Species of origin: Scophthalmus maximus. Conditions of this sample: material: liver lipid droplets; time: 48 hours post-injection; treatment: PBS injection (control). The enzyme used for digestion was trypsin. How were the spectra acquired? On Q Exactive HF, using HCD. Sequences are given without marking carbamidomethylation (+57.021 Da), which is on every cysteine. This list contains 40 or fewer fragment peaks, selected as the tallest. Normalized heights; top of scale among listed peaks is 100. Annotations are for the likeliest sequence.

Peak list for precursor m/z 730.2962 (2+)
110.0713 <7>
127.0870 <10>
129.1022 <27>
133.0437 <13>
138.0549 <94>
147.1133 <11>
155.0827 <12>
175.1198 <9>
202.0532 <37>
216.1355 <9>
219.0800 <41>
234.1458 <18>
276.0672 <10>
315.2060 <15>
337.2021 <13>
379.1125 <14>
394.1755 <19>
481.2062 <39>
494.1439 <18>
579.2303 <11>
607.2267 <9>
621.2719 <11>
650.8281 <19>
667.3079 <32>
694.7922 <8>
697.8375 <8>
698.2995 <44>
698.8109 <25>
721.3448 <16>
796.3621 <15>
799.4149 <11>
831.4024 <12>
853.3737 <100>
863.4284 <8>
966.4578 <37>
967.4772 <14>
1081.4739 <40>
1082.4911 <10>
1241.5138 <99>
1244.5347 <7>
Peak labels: 129.1022: y_1-H2O, 133.0437: C(cam) immonium, 147.1133: y_1, 155.0827: b_2-CH4SO, 216.1355: y_2-H2O, 219.0800: b_2, 234.1458: y_2, 276.0672: int CD, 379.1125: b_3, 394.1755: y_3, 481.2062: y_4, 494.1439: b_4, 579.2303: a_5, 607.2267: b_5, 667.3079: y_6, 698.2995: parent-CH4SO 2+, 796.3621: y_7, 853.3737: y_8, 966.4578: y_9, 1081.4739: y_10, 1241.5138: y_11
Interpretation: AM(ox)CDLGESVSCSK - 99%
Modifications: oxidation on M2 | Molecular formula: C55H94N16O24S3 | Precursor mass error: -0.7 ppm | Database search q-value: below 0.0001 | Neutral mass: 1458.578 Da